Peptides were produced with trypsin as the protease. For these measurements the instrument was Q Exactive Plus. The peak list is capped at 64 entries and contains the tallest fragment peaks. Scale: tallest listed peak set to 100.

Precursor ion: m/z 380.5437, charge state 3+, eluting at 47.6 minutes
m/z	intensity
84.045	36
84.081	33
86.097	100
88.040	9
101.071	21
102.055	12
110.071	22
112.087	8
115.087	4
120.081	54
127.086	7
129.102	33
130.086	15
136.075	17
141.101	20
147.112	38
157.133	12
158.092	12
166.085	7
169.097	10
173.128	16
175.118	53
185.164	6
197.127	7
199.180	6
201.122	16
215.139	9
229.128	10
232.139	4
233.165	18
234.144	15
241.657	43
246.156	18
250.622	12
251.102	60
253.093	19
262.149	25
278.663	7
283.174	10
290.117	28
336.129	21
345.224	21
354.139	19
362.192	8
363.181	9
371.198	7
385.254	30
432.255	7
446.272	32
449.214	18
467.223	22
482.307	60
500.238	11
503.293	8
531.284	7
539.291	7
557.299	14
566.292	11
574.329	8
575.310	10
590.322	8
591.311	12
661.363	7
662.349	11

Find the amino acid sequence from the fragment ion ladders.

For the precursor at m/z 380.5437 in charge state 3+, the neutral mass is 1138.609 Da.

y series | from C-terminus | start H2O + H+ (19.018):
y1 175.118: +156.100 = R
y2 246.156: +71.038 = A
y3 345.224: +99.068 = V
y4 446.272: +101.048 = T
y5 574.329: +128.057 = Q
Remaining mass between the last y ion and MH+: 565.29 = a gap, left open

The b-ion series, read from the N-terminus, with a start of 1.007 (one proton):
b2 253.093: +252.086 = a mass that would fit D + H
b3 354.139: +101.046 = T
b4 467.223: +113.084 = L/I
b5 566.292: +99.069 = V

Together the steps give [252.086 Da]TLVQTVAR, with each open stretch written as its mass. L is written for L/I.

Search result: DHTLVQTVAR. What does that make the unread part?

Gap 252.086 -> DH (252.086)
Total: 1138.609 Da calculated, 1138.609 Da from the precursor.

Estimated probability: 0.99
Annotation:
84.05 Q-NH3 immonium
86.10 L/I immonium
88.04 a1+
101.07 Q immonium
110.07 H immonium
112.09 R-NH3 immonium
158.09 y1-NH3+
175.12 y1+
229.13 y2-NH3+
246.16 y2+
253.09 b2+
278.66 y5-H2O++
336.13 b3-H2O+
345.22 y3+
354.14 b3+
446.27 y4+
449.21 b4-H2O+
467.22 b4+
557.30 y5-NH3+
566.29 b5+
574.33 y5+